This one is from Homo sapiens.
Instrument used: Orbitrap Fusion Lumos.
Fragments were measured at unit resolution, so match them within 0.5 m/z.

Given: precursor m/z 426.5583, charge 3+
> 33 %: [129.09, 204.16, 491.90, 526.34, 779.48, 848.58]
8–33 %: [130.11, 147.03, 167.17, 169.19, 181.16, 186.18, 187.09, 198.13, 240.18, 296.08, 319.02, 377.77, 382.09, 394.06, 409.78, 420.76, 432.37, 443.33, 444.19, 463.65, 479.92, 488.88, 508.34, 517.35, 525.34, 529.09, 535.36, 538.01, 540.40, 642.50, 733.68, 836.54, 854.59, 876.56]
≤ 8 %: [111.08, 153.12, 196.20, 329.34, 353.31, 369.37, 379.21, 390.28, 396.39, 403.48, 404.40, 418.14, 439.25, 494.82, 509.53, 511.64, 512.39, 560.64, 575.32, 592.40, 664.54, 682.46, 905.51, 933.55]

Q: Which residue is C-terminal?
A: Lysine [K].

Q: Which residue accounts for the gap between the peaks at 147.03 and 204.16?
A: The spacing of 57.13 matches glycine (G), whose residue mass is 57.02.

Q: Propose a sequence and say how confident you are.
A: KS[Phospho]PSRPILDGK 99%

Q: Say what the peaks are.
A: 129.09 = y1-H2O, 147.03 = y1, 186.18 = y2-H2O, 198.13 = b2-H3PO4, 204.16 = y2, 296.08 = b2, 319.02 = y3, 382.09 = b4-H3PO4, 394.06 = prec-H3PO4 3+, 420.76 = prec-H2O 3+, 432.37 = y4, 443.33 = y8 2+, 488.88 = b9-H3PO4 2+, 491.90 = y9 2+, 517.35 = b10-H3PO4 2+, 526.34 = y10-H3PO4 2+, 538.01 = b9 2+, 575.32 = y10 2+, 642.50 = y6

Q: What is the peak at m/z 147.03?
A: You are looking at y1 at m/z 147.03, which corresponds to the last residue (K), charge 1+.

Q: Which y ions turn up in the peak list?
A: y1, y2, y3, y4, y6, y8, y9 and y10.